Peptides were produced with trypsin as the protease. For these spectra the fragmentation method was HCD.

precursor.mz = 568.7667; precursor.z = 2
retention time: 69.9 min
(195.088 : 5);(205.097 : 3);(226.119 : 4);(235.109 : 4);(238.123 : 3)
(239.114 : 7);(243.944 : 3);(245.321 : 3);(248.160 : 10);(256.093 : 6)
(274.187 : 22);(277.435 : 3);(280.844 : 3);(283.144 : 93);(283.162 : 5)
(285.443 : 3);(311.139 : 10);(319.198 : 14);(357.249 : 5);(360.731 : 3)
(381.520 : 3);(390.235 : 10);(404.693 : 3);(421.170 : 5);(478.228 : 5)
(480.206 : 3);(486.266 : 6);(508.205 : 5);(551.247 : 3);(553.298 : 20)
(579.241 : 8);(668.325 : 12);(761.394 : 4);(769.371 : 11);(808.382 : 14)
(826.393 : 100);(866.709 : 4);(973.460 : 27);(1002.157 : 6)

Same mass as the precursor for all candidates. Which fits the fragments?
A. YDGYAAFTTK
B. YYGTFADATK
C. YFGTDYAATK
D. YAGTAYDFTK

Which one? C, YFGTDYAATK. Ion types: b and y; matched: 2 for A, 3 for B, 9 for C and 3 for D.

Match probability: 0.99
Fragment annotation:
y8	826.393
a2	283.144
y9	973.460
y5	553.298
y3	319.198
y8-H2O	808.382
y6	668.325
y7	769.371
b2	311.139
y4	390.235
y2	248.160
y9-H2O^2	478.228
int. FGTD	421.170
int. YA	235.109
int. FG	205.097
y8-H2O^2	404.693